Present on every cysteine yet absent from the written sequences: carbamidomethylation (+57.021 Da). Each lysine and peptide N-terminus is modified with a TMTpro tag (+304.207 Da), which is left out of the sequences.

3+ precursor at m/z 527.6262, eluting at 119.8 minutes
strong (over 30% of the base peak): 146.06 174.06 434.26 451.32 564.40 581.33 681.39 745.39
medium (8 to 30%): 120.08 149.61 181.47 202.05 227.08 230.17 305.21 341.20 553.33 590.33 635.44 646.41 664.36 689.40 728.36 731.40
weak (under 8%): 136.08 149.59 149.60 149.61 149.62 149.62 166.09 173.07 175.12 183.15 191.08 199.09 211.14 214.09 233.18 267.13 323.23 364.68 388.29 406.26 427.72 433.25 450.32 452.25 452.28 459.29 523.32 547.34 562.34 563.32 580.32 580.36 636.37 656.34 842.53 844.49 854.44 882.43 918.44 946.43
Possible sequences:
1. EFM(ox)W(diox)ALK, 0.90
PTMs: oxidation on M3 and dioxidation on W4
Formula: C61[13C]14H115N11[15N]4O19S
Monoisotopic mass: 1579.8565 Da
Error: +0.1 ppm
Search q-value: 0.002
Measured neutral mass: 1579.857 Da
Assignments: 120.08 (imm F); 305.21 (whole tag); 406.26 (a1); 434.26 (b1); 451.32 (y1); 553.33 (a2); 563.32 (b2-H2O); 564.40 (y2); 581.33 (b2); 635.44 (y3); 664.36 (b3-CH4SO); 728.36 (b3); 882.43 (b4-CH4SO); 918.44 (a4); 946.43 (b4)

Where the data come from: The study's record names Homo sapiens and Mus musculus. Recorded for this sample: run type: fraction series; material: hippocampus; tmt channels: wild type and Crbn knockout mice (4 each); fraction: 7. For digestion, trypsin was used. Instrument: Orbitrap Eclipse (fragmentation by HCD).